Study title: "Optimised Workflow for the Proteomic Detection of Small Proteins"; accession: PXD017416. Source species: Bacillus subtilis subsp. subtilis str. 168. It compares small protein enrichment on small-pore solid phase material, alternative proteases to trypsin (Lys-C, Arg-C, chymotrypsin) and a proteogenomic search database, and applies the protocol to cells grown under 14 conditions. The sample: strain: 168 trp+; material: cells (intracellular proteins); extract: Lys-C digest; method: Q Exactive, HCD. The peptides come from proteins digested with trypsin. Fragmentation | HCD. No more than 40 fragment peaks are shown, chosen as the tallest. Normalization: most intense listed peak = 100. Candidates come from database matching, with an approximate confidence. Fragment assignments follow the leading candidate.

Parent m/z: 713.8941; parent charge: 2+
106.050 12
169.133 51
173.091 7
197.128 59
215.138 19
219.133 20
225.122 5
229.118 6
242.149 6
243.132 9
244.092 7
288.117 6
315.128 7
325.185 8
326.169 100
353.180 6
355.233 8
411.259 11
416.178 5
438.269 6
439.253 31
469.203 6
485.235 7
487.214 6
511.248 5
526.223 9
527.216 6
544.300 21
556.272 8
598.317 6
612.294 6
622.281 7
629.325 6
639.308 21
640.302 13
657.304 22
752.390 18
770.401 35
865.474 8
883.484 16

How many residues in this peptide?
The peptide is 14 residues long.

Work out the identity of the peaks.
[(106.050, "y1"), (219.133, "y2"), (544.300, "y5"), (173.091, "b2"), (288.117, "b3"), (416.178, "b4"), (487.214, "b5"), (770.401, "b8"), (883.484, "b9"), (469.203, "b5-H2O"), (526.223, "b6-H2O"), (639.308, "b7-H2O"), (752.390, "b8-H2O"), (865.474, "b9-H2O"), (242.149, "int(AGL)"), (315.128, "int(ADQ)"), (326.169, "int(PVE)"), (355.233, "int(AGLI)"), (439.253, "int(IPVE)")]

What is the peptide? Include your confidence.
TADQAGLIIPVEIS
P(correct): 0.99